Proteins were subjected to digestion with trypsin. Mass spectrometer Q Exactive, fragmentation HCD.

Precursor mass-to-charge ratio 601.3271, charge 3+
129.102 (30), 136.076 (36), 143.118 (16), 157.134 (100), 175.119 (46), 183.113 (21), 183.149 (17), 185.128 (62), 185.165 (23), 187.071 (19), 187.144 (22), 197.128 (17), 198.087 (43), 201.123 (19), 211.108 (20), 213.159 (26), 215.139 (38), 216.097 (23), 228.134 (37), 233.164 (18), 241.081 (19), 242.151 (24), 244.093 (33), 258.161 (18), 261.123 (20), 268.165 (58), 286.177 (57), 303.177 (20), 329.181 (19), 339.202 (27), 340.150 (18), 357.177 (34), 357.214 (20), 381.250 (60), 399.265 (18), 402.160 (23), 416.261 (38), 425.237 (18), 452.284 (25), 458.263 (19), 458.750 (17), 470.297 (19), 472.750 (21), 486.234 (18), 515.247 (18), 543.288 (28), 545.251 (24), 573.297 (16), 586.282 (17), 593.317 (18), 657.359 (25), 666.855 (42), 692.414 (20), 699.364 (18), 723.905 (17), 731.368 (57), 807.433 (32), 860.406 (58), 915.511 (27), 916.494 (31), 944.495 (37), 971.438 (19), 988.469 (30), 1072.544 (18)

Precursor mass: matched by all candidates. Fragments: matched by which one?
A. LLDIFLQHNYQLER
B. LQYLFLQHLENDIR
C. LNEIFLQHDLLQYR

C. Matches among the b and y ions: 1 for A, 2 for B and 10 for C.

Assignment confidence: confident
Ion assignments:
175.119  y(1)
666.855  y(10)++
228.134  b(2)
944.495  y(7)
136.076  Imm-Y
357.177  b(3)
807.433  y(6)
472.750  y(7)++
211.108  b(2)-NH3
692.414  y(5)
329.181  a(3)
593.317  y(9)++
1072.544  y(8)
340.150  b(3)-NH3